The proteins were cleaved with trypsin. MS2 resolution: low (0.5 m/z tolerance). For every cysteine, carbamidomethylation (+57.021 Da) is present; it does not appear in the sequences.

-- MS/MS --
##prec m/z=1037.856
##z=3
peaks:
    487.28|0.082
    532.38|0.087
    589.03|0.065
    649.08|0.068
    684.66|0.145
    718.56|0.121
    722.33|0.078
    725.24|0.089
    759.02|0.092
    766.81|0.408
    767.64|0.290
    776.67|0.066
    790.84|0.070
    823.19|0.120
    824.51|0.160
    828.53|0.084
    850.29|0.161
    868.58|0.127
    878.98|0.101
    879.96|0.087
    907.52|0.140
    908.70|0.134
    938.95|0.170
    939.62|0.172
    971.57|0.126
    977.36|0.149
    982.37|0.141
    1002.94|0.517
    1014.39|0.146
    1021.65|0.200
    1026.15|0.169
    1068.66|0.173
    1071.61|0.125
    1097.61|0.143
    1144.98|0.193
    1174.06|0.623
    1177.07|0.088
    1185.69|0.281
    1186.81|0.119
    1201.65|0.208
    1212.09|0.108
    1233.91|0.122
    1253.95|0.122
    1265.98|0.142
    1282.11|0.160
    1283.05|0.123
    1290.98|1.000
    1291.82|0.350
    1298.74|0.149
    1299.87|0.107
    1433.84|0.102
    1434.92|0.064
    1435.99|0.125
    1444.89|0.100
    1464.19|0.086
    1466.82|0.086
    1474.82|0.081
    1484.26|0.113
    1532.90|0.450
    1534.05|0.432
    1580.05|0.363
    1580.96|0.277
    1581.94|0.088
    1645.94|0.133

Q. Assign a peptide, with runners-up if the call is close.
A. APEAYPHPIYNNVLPHIDVFLENGYTK
P(correct): 0.99

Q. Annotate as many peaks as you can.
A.
532.38: b5
684.66: b12++
718.56: y12++
766.81: y13++
790.84: b14++
824.51: y7
907.52: b16++
938.95: y24+++
971.57: y8
1014.39: y26+++
1021.65: b18++
1068.66: y18++
1144.98: b20++
1174.06: y20++
1185.69: y10
1186.81: y10 iso1
1265.98: b22++
1290.98: y22++
1298.74: y11
1299.87: y11 iso1
1466.82: b13
1532.90: y13
1534.05: y13 iso1
1580.05: b14
1580.96: b14 iso1
1645.94: y14

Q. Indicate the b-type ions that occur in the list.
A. b5, b12, b13, b14, b16, b18, b20 and b22.

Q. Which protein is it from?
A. Aspartate-semialdehyde dehydrogenase (asd, A0A0H3KGC8), residues 174 to 200.